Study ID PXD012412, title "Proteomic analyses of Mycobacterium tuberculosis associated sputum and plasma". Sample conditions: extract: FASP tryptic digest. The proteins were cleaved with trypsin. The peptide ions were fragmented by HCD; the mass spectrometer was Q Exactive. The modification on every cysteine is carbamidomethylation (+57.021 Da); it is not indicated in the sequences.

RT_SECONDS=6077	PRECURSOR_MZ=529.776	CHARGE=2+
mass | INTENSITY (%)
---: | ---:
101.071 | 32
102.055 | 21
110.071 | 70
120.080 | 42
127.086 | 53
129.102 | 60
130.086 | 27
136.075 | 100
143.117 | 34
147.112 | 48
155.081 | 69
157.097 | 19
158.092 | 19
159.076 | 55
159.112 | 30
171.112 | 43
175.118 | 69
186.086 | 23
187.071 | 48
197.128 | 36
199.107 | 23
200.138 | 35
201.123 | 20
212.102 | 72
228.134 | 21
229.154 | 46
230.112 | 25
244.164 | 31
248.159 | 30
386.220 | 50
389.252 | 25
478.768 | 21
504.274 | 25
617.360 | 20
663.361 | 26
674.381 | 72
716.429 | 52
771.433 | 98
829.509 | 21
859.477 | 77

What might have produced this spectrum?
DATPGIDLTR
Estimated probability: 99%

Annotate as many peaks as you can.
158.092 (y1-NH3), 159.076 (a2), 175.118 (y1), 187.071 (b2), 386.220 (y7++), 389.252 (y3), 504.274 (y4), 617.360 (y5), 674.381 (y6), 771.433 (y7)

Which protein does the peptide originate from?
Keratin, type I cytoskeletal 13 (KRT13, P13646, Homo sapiens), residues 263 to 272.